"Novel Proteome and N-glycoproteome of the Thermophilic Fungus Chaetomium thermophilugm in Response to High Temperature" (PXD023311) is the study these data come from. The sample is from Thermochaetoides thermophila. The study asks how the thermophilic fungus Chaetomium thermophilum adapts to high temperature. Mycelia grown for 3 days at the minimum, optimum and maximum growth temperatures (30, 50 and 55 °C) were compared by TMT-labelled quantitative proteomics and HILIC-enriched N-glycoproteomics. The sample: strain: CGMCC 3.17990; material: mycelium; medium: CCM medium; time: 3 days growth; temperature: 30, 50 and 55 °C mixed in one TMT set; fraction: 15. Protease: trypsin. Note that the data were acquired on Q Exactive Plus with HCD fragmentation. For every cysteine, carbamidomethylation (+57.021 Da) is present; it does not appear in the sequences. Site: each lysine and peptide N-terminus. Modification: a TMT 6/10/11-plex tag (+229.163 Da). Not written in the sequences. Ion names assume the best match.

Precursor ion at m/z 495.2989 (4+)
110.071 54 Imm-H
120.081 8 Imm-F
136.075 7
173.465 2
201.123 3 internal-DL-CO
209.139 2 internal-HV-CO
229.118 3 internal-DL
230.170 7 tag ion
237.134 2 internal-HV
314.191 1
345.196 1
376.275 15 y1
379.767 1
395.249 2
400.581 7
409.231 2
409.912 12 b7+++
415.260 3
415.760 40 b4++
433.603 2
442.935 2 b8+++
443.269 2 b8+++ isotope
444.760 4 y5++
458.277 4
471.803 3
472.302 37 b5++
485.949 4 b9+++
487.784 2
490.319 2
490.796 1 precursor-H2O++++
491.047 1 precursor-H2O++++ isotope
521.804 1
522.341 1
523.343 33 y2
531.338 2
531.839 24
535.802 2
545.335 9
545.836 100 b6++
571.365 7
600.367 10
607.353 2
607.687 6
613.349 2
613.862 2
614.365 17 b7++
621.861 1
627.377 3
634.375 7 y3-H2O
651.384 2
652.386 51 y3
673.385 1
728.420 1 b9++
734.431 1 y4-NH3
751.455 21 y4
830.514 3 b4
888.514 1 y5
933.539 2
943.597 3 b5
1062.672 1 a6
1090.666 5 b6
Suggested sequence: KAGDLFHVEFK (confidence 0.99)
Formula: C85[13C]12H151N18[15N]3O22 | Intensity explained: 79% | Backbone bonds with an ion: 7 of 10 | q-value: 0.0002 | From protein: ABM domain-containing protein (CTHT_0059840, G0SEV5) | Residues: 179-189 | Order taken from the database: K1-D4